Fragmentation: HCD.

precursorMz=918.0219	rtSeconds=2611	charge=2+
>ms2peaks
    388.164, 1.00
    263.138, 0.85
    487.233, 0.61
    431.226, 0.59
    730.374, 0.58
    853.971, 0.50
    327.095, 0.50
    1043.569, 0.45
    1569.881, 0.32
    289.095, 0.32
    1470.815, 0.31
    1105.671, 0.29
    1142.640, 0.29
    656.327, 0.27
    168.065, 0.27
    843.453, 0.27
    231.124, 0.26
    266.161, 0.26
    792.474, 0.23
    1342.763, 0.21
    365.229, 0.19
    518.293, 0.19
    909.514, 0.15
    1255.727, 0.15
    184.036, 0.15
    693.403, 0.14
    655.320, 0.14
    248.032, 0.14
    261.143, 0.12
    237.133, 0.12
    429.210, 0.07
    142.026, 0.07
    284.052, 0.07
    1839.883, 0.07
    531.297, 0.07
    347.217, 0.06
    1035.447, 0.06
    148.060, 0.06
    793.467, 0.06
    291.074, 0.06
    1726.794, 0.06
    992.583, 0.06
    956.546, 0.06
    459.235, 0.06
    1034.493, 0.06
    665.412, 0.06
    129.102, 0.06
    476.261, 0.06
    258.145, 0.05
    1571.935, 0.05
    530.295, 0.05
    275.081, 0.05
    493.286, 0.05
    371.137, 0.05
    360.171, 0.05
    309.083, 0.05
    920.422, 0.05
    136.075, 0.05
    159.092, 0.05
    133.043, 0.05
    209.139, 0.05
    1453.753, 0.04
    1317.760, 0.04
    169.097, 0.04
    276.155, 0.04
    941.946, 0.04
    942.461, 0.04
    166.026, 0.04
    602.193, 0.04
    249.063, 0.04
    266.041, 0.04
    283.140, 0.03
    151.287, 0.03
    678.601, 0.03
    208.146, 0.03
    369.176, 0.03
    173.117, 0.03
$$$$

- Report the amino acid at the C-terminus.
  Arginine, R.

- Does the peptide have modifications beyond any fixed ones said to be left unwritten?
  No reportable modification.

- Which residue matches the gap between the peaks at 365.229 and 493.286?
  Here the gap is 128.057, a match for glutamine (Q) with its residue mass of 128.059.

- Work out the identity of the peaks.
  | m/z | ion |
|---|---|
| 518.29 | y4 |
| 730.37 | y6 +PD |
| 843.45 | y7 +I |
| 956.55 | y8 +L |
| 1043.57 | y9 +S |
| 1142.64 | y10 +V |
| 1255.73 | y11 +L |
| 1342.76 | y12 +S |
| 1470.82 | y13 +Q |
| 1569.88 | y14 +V |
| 853.97 | y15++ +H |
| 266.16 | b2 +KH |
| 365.23 | b3 +V |
| 493.29 | b4 +Q |
| 693.40 | b6 +SL |
| 792.47 | b7 +V |
| 992.58 | b9 +SL |
| 1105.67 | b10 +I |
| 1317.76 | b12 +PD |
| 347.22 | b3-H2O |
| 476.26 | b4-NH3 |
| 665.41 | a6 |
| 909.51 | precursor-NH3++ |

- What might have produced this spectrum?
  - KHVQSLVSLIPDETLR: near certain

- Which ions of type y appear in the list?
  y4, y6, y7, y8, y9, y10, y11, y12, y13, y14 and y15.

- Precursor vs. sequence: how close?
  -1.1 ppm, based on a calculated m/z of 918.0229.

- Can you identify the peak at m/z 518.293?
  m/z 518.293 corresponds to y4, i.e. the last 4 residues (ETLR), charge 1+.